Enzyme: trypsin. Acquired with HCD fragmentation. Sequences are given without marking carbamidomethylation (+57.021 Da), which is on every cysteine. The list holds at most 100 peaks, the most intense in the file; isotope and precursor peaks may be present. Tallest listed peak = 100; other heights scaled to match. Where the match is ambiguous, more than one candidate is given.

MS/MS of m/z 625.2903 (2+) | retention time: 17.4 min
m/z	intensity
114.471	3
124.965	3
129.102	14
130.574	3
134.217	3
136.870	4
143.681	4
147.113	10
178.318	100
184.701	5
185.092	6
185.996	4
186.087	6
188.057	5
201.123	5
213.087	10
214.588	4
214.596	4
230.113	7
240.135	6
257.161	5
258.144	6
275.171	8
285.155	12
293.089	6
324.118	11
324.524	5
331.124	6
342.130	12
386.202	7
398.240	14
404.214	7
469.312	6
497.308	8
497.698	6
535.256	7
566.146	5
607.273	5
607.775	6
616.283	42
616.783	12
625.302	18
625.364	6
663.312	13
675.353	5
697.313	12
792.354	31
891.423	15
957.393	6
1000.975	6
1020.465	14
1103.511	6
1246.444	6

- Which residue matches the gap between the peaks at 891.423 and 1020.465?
  For a gap of 129.042, the match is glutamate (E), with residue mass 129.043.

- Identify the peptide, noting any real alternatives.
  QTEVEQMEQK 99%

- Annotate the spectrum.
  * 129.102 = y1-H2O+
* 147.113 = y1+
* 213.087 = b2-NH3+
* 230.113 = b2+
* 257.161 = y2-H2O+
* 258.144 = y2-NH3+
* 275.171 = y2+
* 342.130 = b3-NH3+
* 386.202 = y3-H2O+
* 404.214 = y3+
* 535.256 = y4+
* 616.283 = prec-H2O++
* 616.783 = prec-H2O++ M+1
* 663.312 = y5+
* 697.313 = b6-H2O+
* 792.354 = y6+
* 891.423 = y7+
* 957.393 = b8-H2O+
* 1020.465 = y8+
* 1103.511 = y9-H2O+

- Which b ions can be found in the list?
  b2.

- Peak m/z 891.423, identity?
  m/z 891.423 is labelled y7+, which refers to the last 7 residues (VEQMEQK), charge 1+.

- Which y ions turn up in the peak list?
  y1, y2, y3, y4, y5, y6, y7 and y8.